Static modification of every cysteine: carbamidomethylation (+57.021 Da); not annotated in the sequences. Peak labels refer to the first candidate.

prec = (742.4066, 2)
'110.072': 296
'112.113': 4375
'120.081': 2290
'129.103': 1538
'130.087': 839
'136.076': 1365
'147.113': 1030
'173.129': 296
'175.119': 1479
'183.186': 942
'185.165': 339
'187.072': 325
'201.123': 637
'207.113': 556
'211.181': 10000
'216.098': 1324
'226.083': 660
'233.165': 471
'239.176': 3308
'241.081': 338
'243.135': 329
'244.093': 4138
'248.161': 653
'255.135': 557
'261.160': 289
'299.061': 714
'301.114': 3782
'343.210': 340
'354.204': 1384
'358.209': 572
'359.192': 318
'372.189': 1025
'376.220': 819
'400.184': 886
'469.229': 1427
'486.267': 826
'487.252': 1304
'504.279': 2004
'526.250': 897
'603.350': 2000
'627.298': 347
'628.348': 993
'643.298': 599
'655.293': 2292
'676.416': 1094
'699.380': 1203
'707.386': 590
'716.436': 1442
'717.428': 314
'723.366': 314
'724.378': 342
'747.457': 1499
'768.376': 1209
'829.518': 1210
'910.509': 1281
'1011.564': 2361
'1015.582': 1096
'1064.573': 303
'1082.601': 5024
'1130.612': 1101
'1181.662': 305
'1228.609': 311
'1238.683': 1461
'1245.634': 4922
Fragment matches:
a2	211.181
y11	1245.634
b2	239.176
b6	655.293
y4	504.279
y5	603.350
y1-H2O	129.103
y6	716.436
b4	469.229
b3	354.204
y4-NH3	487.252
y7	829.518
b7	768.376
y10	1130.612
y9	1015.582
y1	147.113
b5	526.250
y1-NH3	130.087
y4-H2O	486.267
y3	376.220
y2	248.161
y3-H2O	358.209
a6	627.298
internal-EL	243.135
internal-GE	187.072
y3-NH3	359.192
y11-NH3	1228.609
Sequence: (+26.02)-VLDDGELLVQQTK, very likely
Mods: an acetaldehyde adduct on the N-terminus | Monoisotopic mass: 1482.7930 Da | Precursor mass error: +3.8 ppm | Backbone bonds with an ion: 11 of 12 | Measured neutral mass: 1482.799 Da | Residues the ladder does not order: V1-L2

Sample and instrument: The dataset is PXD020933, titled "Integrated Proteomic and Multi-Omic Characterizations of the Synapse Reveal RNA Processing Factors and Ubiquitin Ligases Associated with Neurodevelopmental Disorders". The study covers Homo sapiens and Mus musculus. Protease used: trypsin. The mass spectrometer used was Q Exactive, with HCD as the fragmentation method.